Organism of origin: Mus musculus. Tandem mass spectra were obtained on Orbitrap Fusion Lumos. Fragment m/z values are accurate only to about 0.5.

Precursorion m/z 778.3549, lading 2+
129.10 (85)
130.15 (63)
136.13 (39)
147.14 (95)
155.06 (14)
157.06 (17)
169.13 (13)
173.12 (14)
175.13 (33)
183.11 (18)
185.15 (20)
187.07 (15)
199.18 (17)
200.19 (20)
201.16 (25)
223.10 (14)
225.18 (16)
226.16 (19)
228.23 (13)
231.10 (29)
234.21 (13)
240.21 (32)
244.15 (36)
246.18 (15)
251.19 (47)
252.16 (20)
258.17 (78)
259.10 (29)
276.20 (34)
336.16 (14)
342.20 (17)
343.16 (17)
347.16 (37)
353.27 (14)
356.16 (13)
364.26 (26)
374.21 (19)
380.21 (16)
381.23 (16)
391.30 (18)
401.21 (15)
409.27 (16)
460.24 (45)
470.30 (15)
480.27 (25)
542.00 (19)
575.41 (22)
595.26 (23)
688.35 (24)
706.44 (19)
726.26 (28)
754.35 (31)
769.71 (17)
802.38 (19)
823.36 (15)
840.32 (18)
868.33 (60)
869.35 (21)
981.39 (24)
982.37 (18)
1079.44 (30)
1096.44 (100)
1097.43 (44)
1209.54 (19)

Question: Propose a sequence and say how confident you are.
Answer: [Ammonia-loss]-QFDQDHNLDLAEK
Assignment confidence: confident, 99%

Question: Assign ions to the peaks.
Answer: 147.14: y1, 276.20: y2, 347.16: y3, 460.24: y4, 575.41: y5, 688.35: y6, 802.38: y7, 470.30: y8(2+), 374.21: b3, 754.35: b6, 868.33: b7, 981.39: b8, 1096.44: b9, 1209.54: b10, 129.10: y1-H2O, 258.17: y2-H2O, 356.16: b3-H2O, 1079.44: b9-NH3, 231.10: a2, 726.26: a6, 840.32: a7, 869.35: b7 M+1, 982.37: b8 M+1, 1097.43: b9 M+1

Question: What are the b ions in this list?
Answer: b3, b6, b7, b8, b9 and b10.

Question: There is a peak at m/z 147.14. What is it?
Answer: m/z 147.14 is due to y1, that is, the last residue (K), charge 1+.